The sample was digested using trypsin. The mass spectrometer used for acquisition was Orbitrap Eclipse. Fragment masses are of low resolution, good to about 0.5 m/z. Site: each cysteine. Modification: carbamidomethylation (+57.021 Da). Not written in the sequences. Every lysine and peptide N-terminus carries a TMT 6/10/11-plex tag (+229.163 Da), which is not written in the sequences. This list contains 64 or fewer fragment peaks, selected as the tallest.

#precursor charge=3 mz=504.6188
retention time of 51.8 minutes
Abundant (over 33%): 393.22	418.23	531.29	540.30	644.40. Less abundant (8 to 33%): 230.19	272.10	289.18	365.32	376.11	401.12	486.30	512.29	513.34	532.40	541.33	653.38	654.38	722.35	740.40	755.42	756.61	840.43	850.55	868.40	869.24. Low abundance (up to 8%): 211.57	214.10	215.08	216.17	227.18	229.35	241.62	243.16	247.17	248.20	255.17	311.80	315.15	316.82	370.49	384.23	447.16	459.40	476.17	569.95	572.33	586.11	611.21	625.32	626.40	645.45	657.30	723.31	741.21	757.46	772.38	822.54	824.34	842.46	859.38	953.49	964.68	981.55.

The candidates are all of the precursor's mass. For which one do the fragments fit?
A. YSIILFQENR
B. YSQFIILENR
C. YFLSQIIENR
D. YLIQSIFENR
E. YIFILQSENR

Option C. Matched b and y ions per candidate: 3 for A, 9 for B, 13 for C, 4 for D and 6 for E.

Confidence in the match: near certain, 99%
Annotation: 540.30 is b_2, 531.29 is y_4, 644.40 is y_5, 418.23 is y_3, 393.22 is b_1, 289.18 is y_2, 868.40 is b_5, 653.38 is b_3, 722.35 is b_4-18, 541.33 is b_2 isotope, 740.40 is b_4, 532.40 is y_4 isotope, 272.10 is y_2-17, 512.29 is a_2, 654.38 is b_3 isotope, 401.12 is y_3-17, 755.42 is y_6-17, 365.32 is a_1, 869.24 is b_5 isotope, 772.38 is y_6, 645.45 is y_5 isotope, 741.21 is b_4 isotope, 626.40 is y_5-18, 625.32 is a_3, 859.38 is y_7, 723.31 is b_4-18 isotope, 842.46 is y_7-17, 981.55 is b_6